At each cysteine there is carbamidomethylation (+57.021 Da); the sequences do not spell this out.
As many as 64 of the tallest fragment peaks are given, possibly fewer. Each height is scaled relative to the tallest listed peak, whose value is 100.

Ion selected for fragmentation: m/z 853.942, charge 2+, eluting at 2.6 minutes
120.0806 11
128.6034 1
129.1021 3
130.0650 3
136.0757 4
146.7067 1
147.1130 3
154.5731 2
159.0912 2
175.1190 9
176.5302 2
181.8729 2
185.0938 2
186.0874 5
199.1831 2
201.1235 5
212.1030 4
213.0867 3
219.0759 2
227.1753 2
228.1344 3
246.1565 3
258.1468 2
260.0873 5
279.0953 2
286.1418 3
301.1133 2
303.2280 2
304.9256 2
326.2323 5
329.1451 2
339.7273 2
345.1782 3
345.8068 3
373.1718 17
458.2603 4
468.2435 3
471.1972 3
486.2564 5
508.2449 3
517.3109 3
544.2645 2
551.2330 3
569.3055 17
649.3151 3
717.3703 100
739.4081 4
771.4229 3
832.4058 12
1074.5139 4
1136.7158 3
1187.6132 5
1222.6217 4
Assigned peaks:
  175.1190 y1
  246.1565 y2
  717.3703 y6
  201.1235 b2
  258.1468 b3
  373.1718 b4
  486.2564 b5
  468.2435 b5-H2O
  345.1782 a4
  458.2603 a5
  185.0938 internal DP-CO
  186.0874 internal NA
  199.1831 internal IL-CO
  213.0867 internal DP
  227.1753 internal IL
  260.0873 internal SGD
  286.1418 internal GDI
  136.0757 Imm-Y
Candidate peptides:
1. ISGDILYLDPPYNAR, probability 99%
Mods: none | Monoisotopic mass: 1705.8675 Da | Matched intensity: 58% | Backbone bonds with an ion: 7 of 14 | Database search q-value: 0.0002 | Residues whose order the peaks leave open: I1-S2, L6-D9, P10-N13
Probable co-eluting peptide: NPDYDMTPPNAQNPSANDWTLGNADAEGTLAR, charge 4, m/z 854.89; its peaks: b2 212.1030, y5 517.3109, y8 832.4058, y11 1074.5139, y12 1187.6132

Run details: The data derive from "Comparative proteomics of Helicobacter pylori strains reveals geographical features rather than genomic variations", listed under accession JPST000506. Recorded for this sample: organism: Helicobacter pylori. The digestion used trypsin.